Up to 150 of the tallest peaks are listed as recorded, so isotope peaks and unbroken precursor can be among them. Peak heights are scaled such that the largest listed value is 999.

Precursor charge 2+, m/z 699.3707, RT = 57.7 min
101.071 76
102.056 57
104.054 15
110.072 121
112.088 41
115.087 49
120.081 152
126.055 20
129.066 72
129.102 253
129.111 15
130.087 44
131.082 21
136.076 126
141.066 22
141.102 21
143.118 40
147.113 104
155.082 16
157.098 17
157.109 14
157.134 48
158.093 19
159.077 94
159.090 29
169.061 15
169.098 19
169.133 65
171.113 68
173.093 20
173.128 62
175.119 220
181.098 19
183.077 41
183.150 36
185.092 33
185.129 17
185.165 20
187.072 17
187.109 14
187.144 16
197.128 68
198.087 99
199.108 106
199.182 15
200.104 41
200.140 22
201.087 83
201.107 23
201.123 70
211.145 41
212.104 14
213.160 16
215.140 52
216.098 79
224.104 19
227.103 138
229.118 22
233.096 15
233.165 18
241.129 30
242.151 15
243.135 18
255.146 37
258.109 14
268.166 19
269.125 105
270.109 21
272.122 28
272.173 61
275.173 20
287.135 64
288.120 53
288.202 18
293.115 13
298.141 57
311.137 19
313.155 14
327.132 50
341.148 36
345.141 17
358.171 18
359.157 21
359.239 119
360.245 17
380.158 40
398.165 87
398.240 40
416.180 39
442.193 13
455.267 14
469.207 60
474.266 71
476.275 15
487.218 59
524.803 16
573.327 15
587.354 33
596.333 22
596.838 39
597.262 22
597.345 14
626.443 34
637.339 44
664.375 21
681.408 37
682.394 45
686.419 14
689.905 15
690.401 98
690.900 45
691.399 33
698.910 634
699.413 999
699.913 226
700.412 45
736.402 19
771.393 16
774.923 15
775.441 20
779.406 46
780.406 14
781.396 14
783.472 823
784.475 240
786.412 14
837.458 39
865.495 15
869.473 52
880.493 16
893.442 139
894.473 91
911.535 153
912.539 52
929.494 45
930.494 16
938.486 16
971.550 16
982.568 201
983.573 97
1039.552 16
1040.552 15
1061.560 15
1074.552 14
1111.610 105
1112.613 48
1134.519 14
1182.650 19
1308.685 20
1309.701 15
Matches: {"GASAEAQPVLDALR": "99%"}
Modified residues: none
Chemical formula: C59H100N18O21
Bonds covered: 12 of 13
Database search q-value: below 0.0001
Protein: Polyketide synthase (MXAN_4528, Q1D3S7)
Location: 1493-1506
Organism: Myxococcus xanthus
Fragment assignments: 175.119 [y1]; 288.202 [y2]; 359.239 [y3]; 474.266 [y4]; 587.354 [y5]; 686.419 [y6]; 783.472 [y7]; 911.535 [y8]; 982.568 [y9]; 1111.610 [y10]; 1182.650 [y11]; 129.066 [b2]; 216.098 [b3]; 287.135 [b4]; 416.180 [b5]; 487.218 [b6]; 157.109 [y1-H2O]; 158.093 [y1-NH3]; 198.087 [b3-H2O]; 269.125 [b4-H2O]; 398.165 [b5-H2O]; 469.207 [b6-H2O]; 597.262 [b7-H2O]; 101.071 [a2]; 131.082 [AS-CO internal]; 141.066 [AS-H2O internal]; 157.134 [AL-CO internal]; 159.077 [AS internal]; 169.133 [PV-CO internal]; 173.093 [AE-CO internal]; 183.077 [AE-H2O internal]; 185.129 [AL internal]; 185.165 [VL-CO internal]; 187.072 [DA internal]; 197.128 [PV internal]; 200.104 [AQ internal]; 201.087 [AE internal]; 201.123 [LD-CO internal]; 213.160 [VL internal]; 229.118 [LD internal]; 270.109 [SAE-H2O internal]; 272.122 [AEA internal]; 288.120 [SAE internal]; 359.157 [ASAE internal]; 102.056 [Imm-E]; 112.088 [Imm-R-NH3]; 360.245 [y3 13C]; 784.475 [y7 13C]; 912.539 [y8 13C]; 983.573 [y9 13C]; 1112.613 [y10 13C]

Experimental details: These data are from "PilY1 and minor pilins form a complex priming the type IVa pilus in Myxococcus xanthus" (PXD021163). Sample: Myxococcus xanthus DK 1622. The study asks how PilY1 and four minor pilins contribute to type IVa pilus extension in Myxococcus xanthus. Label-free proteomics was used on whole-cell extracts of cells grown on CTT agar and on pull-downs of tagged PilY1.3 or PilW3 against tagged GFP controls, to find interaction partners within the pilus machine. Conditions of this sample: strain: DK1622 derivative. Proteins were proteolysed with trypsin. These spectra were measured on Q Exactive.